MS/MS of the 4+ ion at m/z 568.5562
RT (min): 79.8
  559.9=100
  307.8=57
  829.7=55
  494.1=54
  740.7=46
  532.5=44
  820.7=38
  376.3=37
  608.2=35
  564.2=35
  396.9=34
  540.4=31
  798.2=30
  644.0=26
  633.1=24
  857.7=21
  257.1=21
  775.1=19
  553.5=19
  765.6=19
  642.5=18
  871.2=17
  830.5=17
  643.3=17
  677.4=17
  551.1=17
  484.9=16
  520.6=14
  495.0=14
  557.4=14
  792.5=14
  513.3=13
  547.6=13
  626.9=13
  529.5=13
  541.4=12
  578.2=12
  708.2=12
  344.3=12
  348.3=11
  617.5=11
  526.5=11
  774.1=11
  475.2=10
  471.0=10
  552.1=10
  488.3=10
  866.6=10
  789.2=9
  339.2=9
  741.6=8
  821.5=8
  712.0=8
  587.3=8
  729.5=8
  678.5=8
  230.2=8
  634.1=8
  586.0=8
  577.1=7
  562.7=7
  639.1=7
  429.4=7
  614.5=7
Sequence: (tmt)-NPVHN(deam)GHALLMQDTHK(tmt), probability 98%
Mods: a TMT 6/10/11-plex tag on the N-terminus, deamidation on N5 and a TMT 6/10/11-plex tag on K16 | Elemental formula: C93[13C]8H161N27[15N]2O28S | Monoisotopic mass: 2270.1996 Da | Precursor mass error: -1.7 ppm | Intensity explained: 56% | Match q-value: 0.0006 | Protein: Bifunctional 3'-phosphoadenosine 5'-phosphosulfate synthase 1 (PAPSS1, O43252) | Precursor neutral mass: 2270.196 Da
Matched peaks:
- y1, 376.3
- y2, 513.3
- y3, 614.5
- y3 2+, 307.8
- y4, 729.5
- y8 2+, 608.2
- y10 2+, 712.0
- y10 3+, 475.2
- y11 2+, 740.7
- y12 2+, 798.2
- y12 3+, 532.5
- y13 2+, 866.6
- y13 3+, 578.2
- b1, 344.3
- b3, 540.4
- b4, 677.4
- b4 2+, 339.2
- b5, 792.5
- b5 2+, 396.9
- b8 2+, 529.5
- b9 2+, 586.0
- b10 2+, 642.5
- b11 2+, 708.2
- b13 2+, 829.7
- b9-H2O 2+, 577.1
- b14-H2O 2+, 871.2
- y11 3+ or b7 2+, 494.1
- y5 or y13-H2O 2+, 857.7
- prec-H2O 4+, 564.2
- b3 iso1, 541.4
- b4 iso1, 678.5

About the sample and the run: In terms of species, the sample is from Homo sapiens. The proteins were cleaved with trypsin. The instrument in this experiment was Orbitrap Fusion Lumos; ions were fragmented by CID. Low-resolution MS/MS; allow 0.5 m/z on fragment masses.